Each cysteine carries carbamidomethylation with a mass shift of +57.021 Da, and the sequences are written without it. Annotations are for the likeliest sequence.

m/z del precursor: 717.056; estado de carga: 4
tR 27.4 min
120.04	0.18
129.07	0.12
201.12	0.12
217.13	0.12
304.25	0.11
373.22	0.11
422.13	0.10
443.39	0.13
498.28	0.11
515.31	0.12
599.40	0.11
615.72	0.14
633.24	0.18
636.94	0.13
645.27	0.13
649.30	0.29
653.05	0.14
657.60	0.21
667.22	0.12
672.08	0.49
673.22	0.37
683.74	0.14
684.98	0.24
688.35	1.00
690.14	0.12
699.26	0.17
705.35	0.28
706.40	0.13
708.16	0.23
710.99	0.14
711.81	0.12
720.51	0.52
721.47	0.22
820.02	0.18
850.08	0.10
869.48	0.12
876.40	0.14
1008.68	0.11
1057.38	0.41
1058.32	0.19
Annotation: y4 = 498.28, y5 = 599.40, y7 2+ = 422.13, y12 2+ = 672.08, y13 2+ = 720.51, y19 2+ = 1008.68, y20 2+ = 1057.38, b2-H2O = 217.13, b3-H2O = 304.25, immonium F = 120.04
ID: FSSPSSCPPASPHSPPGETDDETEGHR
How sure: 0.90
Share of listed intensity explained: 28%
Backbone bonds with an ion: 7 of 26
From protein: Uncharacterized protein (TGME49_209020, S8GKK4)
Observed mass: 2864.195 Da
Order not shown by the fragments: F1-C7, P9-S14, P16-D20, D21-E22, E24-R27

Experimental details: Organism(s): Toxoplasma gondii. Protein digestion was performed with trypsin. Which instrument? Orbitrap Eclipse. Fragment m/z values are accurate only to about 0.5.